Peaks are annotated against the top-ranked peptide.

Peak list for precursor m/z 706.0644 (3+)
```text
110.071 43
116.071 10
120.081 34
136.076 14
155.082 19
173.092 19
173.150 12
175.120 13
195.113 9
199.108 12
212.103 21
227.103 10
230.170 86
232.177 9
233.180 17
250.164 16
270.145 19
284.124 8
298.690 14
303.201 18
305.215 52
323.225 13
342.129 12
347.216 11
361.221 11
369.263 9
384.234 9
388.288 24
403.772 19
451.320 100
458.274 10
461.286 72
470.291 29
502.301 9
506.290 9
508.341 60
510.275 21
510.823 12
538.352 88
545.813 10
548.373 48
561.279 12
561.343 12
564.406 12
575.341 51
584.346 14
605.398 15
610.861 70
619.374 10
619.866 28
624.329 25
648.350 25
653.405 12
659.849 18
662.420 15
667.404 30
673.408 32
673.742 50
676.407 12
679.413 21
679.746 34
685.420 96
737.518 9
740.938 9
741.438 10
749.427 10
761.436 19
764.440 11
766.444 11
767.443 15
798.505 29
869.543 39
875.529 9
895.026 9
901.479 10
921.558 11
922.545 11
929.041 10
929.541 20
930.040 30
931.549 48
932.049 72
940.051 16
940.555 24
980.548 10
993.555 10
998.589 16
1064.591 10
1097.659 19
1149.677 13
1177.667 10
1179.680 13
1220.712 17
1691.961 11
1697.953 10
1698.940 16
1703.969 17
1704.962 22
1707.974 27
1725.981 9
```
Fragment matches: y1 +K[TMTpro] 451.320; y2 +S 538.352; y3 +F 685.420; y4 +I 798.505; y5 +A 869.543; y6 +E 998.589; y7 +V 1097.659; b1 +[TMTpro]-K[TMTpro] 737.518; b1++ 369.263; b3++ +S[Phospho]D 510.275; b5++ +VE 624.329; b6++ +A 659.849; y3-H2O 667.404; b2-H3PO4++ 403.772; b3-H3PO4 921.558; b3-H3PO4++ 461.286; b4-H3PO4++ 510.823; b5-H3PO4 1149.677; b5-H3PO4++ 575.341; b6-H3PO4 1220.712; b6-H3PO4++ 610.861; b8-H3PO4++ 740.938; prec-H3PO4+++ 673.408; F immonium 120.081; cleaved tag 305.215; prec-H3PO4+++ M+1 673.742; b8-H3PO4++ M+1 741.438
Best candidate: [TMTpro]-K[TMTpro]S[Phospho]DVEAIFSK[TMTpro]
Confidence: almost certain
Not ruled out: none found
Calculated mass: 2115.1799 Da | Explained intensity: 42% | Bond coverage: 8 of 9 | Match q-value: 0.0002 | Order taken from the database: S2-D3

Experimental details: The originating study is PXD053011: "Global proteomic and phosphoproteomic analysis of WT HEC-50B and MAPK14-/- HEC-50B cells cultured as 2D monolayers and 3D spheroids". Derived from Homo sapiens. Conditions of this sample: strain: HEC-50B; material: cells; time: 12 days culture; extract: phosphopeptides (Fe-NTA enrichment); mixed conditions: wild type and MAPK14 knockout, 2D monolayer and 3D spheroid; fraction: 1. Protein cleavage by trypsin. Fragmentation was carried out by HCD, with Orbitrap Exploris 480 as the instrument.